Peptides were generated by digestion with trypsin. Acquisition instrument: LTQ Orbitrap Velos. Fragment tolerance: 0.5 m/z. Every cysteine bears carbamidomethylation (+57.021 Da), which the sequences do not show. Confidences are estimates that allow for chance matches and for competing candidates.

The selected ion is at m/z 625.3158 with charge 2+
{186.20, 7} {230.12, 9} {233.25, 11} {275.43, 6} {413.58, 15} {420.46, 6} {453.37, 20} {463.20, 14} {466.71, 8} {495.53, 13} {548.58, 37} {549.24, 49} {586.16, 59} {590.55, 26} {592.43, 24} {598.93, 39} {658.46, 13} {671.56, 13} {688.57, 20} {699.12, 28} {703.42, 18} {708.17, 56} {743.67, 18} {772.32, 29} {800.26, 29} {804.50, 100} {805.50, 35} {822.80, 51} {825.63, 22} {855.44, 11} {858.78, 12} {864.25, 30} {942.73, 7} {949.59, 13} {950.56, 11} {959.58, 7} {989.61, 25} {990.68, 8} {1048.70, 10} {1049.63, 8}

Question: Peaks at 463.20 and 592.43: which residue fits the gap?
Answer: The two peaks differ by 129.23; this matches glutamate (E), residue mass 129.04.

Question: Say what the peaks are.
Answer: 804.50 is y7, 805.50 is y7 M+1, 989.61 is y9, 592.43 is y5, 463.20 is y4, 658.46 is b6, 495.53 is y9^2, 233.25 is a2, 990.68 is y9 M+1, 275.43 is y2

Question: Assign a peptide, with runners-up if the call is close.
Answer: FIGKPDEGMQK
Estimated probability: 99%
Other candidates: -

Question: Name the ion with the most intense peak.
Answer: m/z 804.50 is assigned as y7, that is, the last 7 residues (PDEGMQK), charge 1+.

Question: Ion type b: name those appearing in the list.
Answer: b6.

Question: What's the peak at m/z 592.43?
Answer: m/z 592.43, ion y5, the last 5 residues (EGMQK), charge 1+.

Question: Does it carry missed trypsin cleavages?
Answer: Missed sites: 0.